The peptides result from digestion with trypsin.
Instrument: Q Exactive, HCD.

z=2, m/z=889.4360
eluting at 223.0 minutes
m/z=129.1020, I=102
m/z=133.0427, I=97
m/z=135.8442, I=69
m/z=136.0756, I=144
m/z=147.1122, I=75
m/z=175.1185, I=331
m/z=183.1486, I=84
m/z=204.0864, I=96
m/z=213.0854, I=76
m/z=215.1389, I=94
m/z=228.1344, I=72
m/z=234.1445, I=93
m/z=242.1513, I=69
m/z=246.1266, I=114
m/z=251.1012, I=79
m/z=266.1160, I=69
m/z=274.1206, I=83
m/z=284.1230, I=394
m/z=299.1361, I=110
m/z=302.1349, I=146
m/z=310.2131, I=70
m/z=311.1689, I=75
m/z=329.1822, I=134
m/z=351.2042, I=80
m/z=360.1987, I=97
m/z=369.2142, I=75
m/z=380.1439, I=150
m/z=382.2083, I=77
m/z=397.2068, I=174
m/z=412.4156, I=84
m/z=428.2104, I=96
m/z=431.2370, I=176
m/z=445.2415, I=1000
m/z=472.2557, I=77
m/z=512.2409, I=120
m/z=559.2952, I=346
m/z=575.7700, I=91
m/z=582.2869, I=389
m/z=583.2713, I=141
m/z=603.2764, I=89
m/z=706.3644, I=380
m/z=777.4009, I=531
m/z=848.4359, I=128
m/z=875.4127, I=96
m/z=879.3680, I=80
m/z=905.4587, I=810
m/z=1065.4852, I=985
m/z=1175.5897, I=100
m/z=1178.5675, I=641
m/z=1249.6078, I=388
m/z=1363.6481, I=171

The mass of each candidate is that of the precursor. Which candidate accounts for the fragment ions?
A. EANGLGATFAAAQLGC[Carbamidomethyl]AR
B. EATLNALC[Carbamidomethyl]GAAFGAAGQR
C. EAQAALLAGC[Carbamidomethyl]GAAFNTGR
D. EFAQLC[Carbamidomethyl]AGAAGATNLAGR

Selected: B, EATLNALC[Carbamidomethyl]GAAFGAAGQR.

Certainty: 0.99
Ion assignments:
Imm-C(cam) 133.0427
y1 175.1185
int TL 215.1389
int LN 228.1344
int LC[Carbamidomethyl]-CO 246.1266
int LC[Carbamidomethyl] 274.1206
b3-H2O 284.1230
b3 302.1349
int TLN-H2O 311.1689
int TLN 329.1822
y3 360.1987
b4-H2O 397.2068
y4 431.2370
b5-NH3 512.2409
y6 559.2952
b6-H2O 582.2869
b6-NH3 583.2713
y7 706.3644
y8 777.4009
y9 848.4359
y10 905.4587
y11 1065.4852
y12 1178.5675
y13 1249.6078
y14 1363.6481